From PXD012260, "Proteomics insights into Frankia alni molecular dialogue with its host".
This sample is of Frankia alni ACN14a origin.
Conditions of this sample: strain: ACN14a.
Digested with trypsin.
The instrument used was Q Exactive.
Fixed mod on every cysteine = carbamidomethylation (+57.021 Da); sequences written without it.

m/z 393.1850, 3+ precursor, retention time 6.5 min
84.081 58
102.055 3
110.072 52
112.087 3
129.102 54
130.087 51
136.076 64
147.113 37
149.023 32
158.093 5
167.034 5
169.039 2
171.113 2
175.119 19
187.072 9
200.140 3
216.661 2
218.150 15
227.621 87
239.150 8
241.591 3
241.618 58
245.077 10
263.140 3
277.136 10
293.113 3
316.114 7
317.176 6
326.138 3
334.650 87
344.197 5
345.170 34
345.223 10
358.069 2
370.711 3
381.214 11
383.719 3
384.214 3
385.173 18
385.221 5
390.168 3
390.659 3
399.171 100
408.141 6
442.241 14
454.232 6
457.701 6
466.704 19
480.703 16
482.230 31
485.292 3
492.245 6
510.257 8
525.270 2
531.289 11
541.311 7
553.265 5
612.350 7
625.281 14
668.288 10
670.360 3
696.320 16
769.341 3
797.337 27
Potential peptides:
1. RMGHADEYAK | 0.99
Formula: C49H76N16O16S; Error: -1.2 ppm; Backbone bonds with an ion: 7 of 9; Source protein: 3-hydroxyacyl-CoA dehydrogenase (FRAAL3974, Q0RIQ1); Organism: Frankia alni; Precursor neutral mass: 1176.533 Da; Order not shown by the fragments: R1-G3
Annotated peaks:
84.081 58 immonium K-NH3
102.055 3 immonium E
110.072 52 immonium H
112.087 3 immonium R-NH3
129.102 54 y1-H2O
130.087 51 y1-NH3
136.076 64 immonium Y
147.113 37 y1
149.023 32 ?
158.093 5 ?
167.034 5 ?
169.039 2 ?
171.113 2 ?
175.119 19 ?
187.072 9 internal-AD
200.140 3 y2-H2O
216.661 2 ?
218.150 15 y2
227.621 87 ?
239.150 8 ?
241.591 3 ?
241.618 58 b4 2+
245.077 10 internal-DE
263.140 3 ?
277.136 10 b5 2+
293.113 3 internal-EY
316.114 7 internal-ADE
317.176 6 a3
326.138 3 b6-NH3 2+
334.650 87 b6 2+
344.197 5 ?
345.170 34 b3
345.223 10 ?
358.069 2 ?
370.711 3 ?
381.214 11 y3
383.719 3 ?
384.214 3 ?
385.173 18 ?
385.221 5 ?
390.168 3 b7-H2O 2+
390.659 3 b7-NH3 2+
399.171 100 b7 2+
408.141 6 internal-DEY
442.241 14 ?
454.232 6 a4
457.701 6 ?
466.704 19 ?
480.703 16 b8 2+
482.230 31 b4
485.292 3 ?
492.245 6 y4-H2O
510.257 8 y4
525.270 2 a5
531.289 11 ?
541.311 7 ?
553.265 5 b5
612.350 7 ?
625.281 14 y5
668.288 10 b6
670.360 3 ?
696.320 16 y6
769.341 3 a7
797.337 27 b7
Likely interfering peptide: VRADVAR (2+), giving 175.119 -> y1 | 345.223 -> y3 | 442.241 -> b4 | 531.289 -> y5 | 541.311 -> b5 | 612.350 -> b6